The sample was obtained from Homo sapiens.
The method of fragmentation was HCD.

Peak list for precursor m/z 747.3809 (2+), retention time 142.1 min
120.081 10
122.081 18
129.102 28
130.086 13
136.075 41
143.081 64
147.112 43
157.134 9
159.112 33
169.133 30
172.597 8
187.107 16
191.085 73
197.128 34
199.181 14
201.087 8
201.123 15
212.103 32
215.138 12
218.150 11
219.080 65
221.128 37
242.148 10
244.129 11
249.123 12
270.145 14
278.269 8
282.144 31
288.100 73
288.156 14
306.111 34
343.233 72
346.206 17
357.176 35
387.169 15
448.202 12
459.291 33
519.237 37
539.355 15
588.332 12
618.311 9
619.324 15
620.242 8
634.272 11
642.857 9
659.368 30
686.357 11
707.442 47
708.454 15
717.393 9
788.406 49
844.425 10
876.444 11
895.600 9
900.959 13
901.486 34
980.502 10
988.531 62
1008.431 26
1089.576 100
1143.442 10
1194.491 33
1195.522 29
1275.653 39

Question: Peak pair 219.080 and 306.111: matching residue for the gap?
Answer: The observed gap, 87.031, agrees with the residue mass of serine (S), 87.032.

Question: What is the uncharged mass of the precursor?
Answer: 1492.747 Da, from (m/z − 1.00728) × 2.

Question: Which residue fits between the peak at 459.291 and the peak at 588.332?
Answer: The gap comes to 129.041. The residue that fits is glutamate (E), residue mass 129.043.

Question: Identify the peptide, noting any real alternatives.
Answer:
1. SMSVTSLEAELQAK	0.99

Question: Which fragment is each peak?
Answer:
m/z 129.102: y1-H2O
m/z 130.086: y1-NH3
m/z 147.112: y1
m/z 159.112: SV-CO internal
m/z 187.107: SV internal
m/z 191.085: a2
m/z 201.087: EA internal
m/z 201.123: y2-NH3
m/z 218.150: y2
m/z 219.080: b2
m/z 242.148: LQ internal
m/z 270.145: SVT-H2O internal
m/z 288.100: b3-H2O
m/z 288.156: SVT internal
m/z 306.111: b3
m/z 346.206: y3
m/z 387.169: b4-H2O
m/z 459.291: y4
m/z 588.332: y5
m/z 659.368: y6
m/z 788.406: y7
m/z 901.486: y8
m/z 988.531: y9
m/z 1089.576: y10

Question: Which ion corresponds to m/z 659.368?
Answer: m/z 659.368 represents y6, namely the last 6 residues (AELQAK), charge 1+.

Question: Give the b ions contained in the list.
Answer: b2 and b3.